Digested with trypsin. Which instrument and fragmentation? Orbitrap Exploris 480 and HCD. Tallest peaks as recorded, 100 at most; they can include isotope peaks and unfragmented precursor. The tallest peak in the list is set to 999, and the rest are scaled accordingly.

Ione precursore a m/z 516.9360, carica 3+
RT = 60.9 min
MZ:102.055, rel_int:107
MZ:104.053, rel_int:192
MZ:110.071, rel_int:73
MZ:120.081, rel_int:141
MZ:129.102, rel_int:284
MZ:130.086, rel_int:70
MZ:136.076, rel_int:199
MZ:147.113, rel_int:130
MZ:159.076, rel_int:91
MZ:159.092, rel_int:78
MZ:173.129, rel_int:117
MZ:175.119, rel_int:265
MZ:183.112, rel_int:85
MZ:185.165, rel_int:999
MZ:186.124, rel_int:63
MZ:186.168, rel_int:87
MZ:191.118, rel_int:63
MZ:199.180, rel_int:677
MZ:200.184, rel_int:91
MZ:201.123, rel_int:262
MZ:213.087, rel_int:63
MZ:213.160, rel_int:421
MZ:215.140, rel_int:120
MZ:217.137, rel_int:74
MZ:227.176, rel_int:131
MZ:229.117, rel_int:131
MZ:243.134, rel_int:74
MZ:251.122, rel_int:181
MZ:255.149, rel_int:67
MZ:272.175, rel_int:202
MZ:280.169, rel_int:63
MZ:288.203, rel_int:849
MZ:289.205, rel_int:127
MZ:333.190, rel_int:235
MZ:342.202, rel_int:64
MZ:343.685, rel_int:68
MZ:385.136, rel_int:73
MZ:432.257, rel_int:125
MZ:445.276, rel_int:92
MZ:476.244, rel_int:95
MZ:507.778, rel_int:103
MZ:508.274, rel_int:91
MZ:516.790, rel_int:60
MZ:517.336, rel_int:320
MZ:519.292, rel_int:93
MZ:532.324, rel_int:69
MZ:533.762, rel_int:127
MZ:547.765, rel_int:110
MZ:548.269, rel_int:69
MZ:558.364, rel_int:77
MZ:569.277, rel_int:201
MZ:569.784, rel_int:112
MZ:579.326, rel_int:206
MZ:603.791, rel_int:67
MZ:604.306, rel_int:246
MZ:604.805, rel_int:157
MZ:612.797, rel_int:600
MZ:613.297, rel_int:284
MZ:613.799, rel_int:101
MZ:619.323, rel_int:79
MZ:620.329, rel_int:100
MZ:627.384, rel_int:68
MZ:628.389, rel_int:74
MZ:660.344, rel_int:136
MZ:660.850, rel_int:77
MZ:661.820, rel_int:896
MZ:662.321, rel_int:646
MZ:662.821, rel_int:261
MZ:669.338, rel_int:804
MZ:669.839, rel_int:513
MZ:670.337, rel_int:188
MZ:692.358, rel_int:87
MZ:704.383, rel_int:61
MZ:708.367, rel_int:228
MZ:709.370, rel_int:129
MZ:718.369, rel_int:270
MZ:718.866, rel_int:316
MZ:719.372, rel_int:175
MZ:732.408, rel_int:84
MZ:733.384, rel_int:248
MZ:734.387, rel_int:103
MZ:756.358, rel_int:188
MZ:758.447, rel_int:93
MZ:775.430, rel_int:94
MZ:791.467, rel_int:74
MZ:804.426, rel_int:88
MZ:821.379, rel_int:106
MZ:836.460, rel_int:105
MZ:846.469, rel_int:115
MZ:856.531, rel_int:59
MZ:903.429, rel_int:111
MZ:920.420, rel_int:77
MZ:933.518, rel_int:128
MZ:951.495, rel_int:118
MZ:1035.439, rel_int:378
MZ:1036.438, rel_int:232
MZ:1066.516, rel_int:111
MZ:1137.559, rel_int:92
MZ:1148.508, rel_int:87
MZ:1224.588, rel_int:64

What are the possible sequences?
LIDLYEQDRDIR (prob. 90%)

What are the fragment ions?
y1 (175.119) | y2 (288.203) | y4++ (280.169) | y8++ (547.765) | y9++ (604.306) | y10++ (661.820) | y11++ (718.369) | b2 (227.176) | b3 (342.202) | a2 (199.180) | imm(E) (102.055) | imm(Y) (136.076) | a2 iso1 (200.184) | y2 iso1 (289.205) | y8++ iso1 (548.269) | y9++ iso1 (604.805) | y10++ iso1 (662.321) | y10++ iso2 (662.821) | y11++ iso1 (718.866) | y11++ iso2 (719.372)
Probable co-eluting peptide: LVLSADDKEFVGTR/3 at m/z 517.28, with b2 (213.160) | y3 (333.190) | y4 (432.257) | y5 (579.326) | y6 (708.367) | y7 (836.460) | y8 (951.495) | y9 (1066.516) | y10 (1137.559) | y11 (1224.588)